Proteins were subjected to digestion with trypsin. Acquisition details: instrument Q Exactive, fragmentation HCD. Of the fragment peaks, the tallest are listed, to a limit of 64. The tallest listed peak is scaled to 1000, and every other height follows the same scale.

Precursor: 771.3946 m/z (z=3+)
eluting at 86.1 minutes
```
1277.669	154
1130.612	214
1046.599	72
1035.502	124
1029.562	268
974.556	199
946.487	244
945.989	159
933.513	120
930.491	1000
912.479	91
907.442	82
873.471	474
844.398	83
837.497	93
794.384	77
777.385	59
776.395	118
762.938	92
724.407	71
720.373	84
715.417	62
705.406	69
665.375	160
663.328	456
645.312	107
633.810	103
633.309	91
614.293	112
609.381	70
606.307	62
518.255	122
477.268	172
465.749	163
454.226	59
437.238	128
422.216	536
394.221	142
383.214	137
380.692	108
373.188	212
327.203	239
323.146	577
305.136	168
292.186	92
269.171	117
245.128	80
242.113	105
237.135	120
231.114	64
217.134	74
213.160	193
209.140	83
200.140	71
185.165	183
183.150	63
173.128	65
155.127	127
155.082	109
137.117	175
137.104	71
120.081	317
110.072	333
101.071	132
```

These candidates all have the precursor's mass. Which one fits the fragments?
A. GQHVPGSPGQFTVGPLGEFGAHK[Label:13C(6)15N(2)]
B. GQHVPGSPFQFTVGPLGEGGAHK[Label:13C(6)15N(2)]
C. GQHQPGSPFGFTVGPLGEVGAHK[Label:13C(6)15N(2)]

Final answer: B, GQHVPGSPFQFTVGPLGEGGAHK[Label:13C(6)15N(2)].

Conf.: confident
Annotation:
155.127,y1+
292.186,y2+
477.268,y5+
606.307,y6+
873.471,y9+
437.238,y9++
930.491,y10+
465.749,y10++
1029.562,y11+
1130.612,y12+
1277.669,y13+
945.989,y19++
323.146,b3+
422.216,b4+
663.328,b7+
380.692,b8++
907.442,b9+
454.226,b9++
1035.502,b10+
518.255,b10++
137.117,y1-H2O+
912.479,y10-H2O+
305.136,b3-H2O+
645.312,b7-H2O+
633.309,b12-H2O++
394.221,a4+
155.082,internal PG
209.140,internal HV-CO
217.134,internal PF-CO
237.135,internal HV
242.113,internal PGS
245.128,internal PF
373.188,internal PFQ
614.293,internal PGSPFQ
720.373,internal PFQFTV
101.071,imm(Q)
110.072,imm(H)
120.081,imm(F)
633.810,b12-H2O++ 13C
946.487,y19++ 13C